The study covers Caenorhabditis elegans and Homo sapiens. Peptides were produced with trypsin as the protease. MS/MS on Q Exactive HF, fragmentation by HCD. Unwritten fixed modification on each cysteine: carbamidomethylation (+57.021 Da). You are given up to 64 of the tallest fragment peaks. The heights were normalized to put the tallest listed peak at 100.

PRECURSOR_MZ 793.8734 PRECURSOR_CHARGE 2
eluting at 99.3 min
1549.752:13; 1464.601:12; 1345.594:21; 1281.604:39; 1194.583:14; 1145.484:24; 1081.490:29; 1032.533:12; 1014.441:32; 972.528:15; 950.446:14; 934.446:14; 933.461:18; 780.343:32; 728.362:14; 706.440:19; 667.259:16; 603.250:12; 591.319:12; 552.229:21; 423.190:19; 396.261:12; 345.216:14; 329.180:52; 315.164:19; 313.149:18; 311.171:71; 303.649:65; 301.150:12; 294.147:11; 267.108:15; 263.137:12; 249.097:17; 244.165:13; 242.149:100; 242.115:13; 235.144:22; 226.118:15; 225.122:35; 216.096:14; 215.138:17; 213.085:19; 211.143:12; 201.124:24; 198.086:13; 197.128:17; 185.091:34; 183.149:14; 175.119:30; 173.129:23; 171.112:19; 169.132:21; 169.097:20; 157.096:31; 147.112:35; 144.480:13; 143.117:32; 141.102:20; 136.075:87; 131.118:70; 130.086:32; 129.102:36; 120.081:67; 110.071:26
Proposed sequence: LQSIMSFLDEM(+15.99)EK
Reliability: very high, 98%
PTMs: oxidation on M11; Error: -2.9 ppm; Intensity explained: 41%; Source protein: Centrosomal protein of 131 kDa (CEP131, Q9UPN4); Residues: 529-541; Neutral mass: 1585.732 Da; Residues the ladder does not order: L1-Q2, S6-F7, M11-E12
Fragment annotation:
242.149  b2
311.171  b3-H2O
120.081  imm(F)
329.180  b3
1281.604  y11-CH4SO
129.102  y1-H2O
147.112  y1
225.122  b2-NH3
780.343  y6
1014.441  y8
130.086  y1-NH3
1081.490  y9-CH4SO
1145.484  y9
552.229  y4
1345.594  y11
423.190  y3
667.259  y5
950.446  y8-CH4SO